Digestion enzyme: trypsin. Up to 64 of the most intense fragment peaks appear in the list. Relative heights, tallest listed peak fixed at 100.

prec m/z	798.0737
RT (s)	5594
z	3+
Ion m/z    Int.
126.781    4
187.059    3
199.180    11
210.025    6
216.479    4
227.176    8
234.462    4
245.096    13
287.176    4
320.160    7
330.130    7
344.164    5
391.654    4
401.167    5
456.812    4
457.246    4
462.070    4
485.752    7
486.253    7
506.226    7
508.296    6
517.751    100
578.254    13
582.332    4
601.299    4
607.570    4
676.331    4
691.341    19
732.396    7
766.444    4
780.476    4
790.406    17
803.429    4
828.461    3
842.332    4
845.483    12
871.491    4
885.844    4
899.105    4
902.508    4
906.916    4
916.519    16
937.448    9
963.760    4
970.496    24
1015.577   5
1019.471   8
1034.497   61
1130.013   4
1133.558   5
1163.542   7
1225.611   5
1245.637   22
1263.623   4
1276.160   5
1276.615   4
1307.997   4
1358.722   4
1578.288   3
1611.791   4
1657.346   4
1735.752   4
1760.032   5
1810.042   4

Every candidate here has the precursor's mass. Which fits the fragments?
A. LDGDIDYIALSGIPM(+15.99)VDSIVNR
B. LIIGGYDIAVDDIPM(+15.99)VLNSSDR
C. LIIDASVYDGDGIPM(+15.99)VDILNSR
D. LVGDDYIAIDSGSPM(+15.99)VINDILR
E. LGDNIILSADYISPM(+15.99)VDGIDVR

B - LIIGGYDIAVDDIPM(+15.99)VLNSSDR.

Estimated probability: 0.99
Assigned peaks:
* 578.254 = y5+
* 691.341 = y6+
* 790.406 = y7+
* 937.448 = y8+
* 1034.497 = y9+
* 517.751 = y9++
* 227.176 = b2+
* 732.396 = b7+
* 845.483 = b8+
* 916.519 = b9+
* 1015.577 = b10+
* 1245.637 = b12+
* 1358.722 = b13+
* 970.496 = y9-CH4SO+
* 485.752 = y9-CH4SO++
* 199.180 = a2+
* 245.096 = int. PM(+15.99)
* 330.130 = int. VDD
* 344.164 = int. PM(+15.99)V
* 401.167 = int. AVDD
* 457.246 = int. IPM(+15.99)V
* 486.253 = y9-CH4SO++ isotope